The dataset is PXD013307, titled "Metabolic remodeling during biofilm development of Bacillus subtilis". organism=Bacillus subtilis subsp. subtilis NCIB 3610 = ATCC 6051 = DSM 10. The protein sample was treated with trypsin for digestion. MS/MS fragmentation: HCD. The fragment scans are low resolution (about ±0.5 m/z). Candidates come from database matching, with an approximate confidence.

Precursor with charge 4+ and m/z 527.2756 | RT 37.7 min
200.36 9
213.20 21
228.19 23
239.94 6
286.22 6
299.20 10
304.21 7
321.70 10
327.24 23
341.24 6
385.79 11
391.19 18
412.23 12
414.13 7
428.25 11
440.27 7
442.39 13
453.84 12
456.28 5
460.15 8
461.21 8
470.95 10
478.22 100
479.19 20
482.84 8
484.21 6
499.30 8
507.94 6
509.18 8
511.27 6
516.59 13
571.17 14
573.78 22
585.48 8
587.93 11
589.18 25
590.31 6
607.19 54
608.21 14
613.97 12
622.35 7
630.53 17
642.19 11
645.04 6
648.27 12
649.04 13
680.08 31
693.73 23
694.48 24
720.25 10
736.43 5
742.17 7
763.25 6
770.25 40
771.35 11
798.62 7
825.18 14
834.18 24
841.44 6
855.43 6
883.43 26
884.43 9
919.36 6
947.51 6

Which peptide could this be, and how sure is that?
VLNIAIGHHTLGC[+57.0215]IESSER - 99%

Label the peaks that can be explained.
b2	213.20
y2-H2O	286.22
a3	299.20
b3	327.24
y3	391.19
b4	440.27
y4-NH3	461.21
y4	478.22
y4 iso1	479.19
b5	511.27
b11 2+	585.48
y5	607.19
y5 iso1	608.21
b12 2+	613.97
b13 2+	693.73
y6	720.25
y14 2+	798.62
y15 2+	834.18
y8-H2O	919.36
y17 2+	947.51